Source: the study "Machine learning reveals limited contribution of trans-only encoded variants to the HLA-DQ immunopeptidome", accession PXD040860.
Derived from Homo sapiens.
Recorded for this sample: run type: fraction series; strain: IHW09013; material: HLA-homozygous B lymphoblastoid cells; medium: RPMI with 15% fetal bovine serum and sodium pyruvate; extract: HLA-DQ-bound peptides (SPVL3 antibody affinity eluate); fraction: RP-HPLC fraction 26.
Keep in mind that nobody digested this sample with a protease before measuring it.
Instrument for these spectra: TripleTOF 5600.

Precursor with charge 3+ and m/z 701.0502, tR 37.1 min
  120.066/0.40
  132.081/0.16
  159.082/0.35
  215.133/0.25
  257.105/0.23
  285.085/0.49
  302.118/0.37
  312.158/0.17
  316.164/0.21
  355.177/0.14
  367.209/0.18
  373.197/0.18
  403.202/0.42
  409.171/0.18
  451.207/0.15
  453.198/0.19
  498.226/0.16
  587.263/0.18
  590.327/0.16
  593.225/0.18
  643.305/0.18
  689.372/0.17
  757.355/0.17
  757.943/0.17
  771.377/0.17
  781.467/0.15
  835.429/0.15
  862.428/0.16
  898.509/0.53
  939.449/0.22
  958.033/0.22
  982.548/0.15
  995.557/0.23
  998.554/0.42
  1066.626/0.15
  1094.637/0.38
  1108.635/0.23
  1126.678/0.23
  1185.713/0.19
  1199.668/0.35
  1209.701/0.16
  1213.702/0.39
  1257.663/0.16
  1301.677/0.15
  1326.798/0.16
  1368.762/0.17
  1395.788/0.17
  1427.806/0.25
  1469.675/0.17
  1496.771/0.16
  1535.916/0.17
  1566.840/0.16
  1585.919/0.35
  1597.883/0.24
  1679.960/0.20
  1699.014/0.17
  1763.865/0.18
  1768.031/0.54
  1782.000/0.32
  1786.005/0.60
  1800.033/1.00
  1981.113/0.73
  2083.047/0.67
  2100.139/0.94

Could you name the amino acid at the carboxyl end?
Threonine [T].

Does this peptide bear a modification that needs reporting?
No modification to report.

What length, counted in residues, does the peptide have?
Residues: 19.

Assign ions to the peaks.
120.066 = y1 | 373.197 = y4 | 998.554 = y9 | 1126.678 = y10 | 1213.702 = y11 | 1326.798 = y12 | 1427.806 = y13 | 757.943 = y14^2 | 1585.919 = y15 | 1699.014 = y16 | 1800.033 = y17 | 958.033 = y18^2 | 302.118 = b2 | 587.263 = b5 | 1786.005 = b16 | 1108.635 = y10-H2O | 1782.000 = y17-H2O | 498.226 = b4-H2O | 757.355 = b7-H2O | 1597.883 = b14-H2O | 982.548 = b18-H2O^2

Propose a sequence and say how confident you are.
WDTLASTLSKVREQLGPVT (0.99)

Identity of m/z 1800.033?
The peak at m/z 1800.033 belongs to y17, i.e. the last 17 residues (TLASTLSKVREQLGPVT), charge 1+.

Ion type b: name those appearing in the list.
b2, b5 and b16.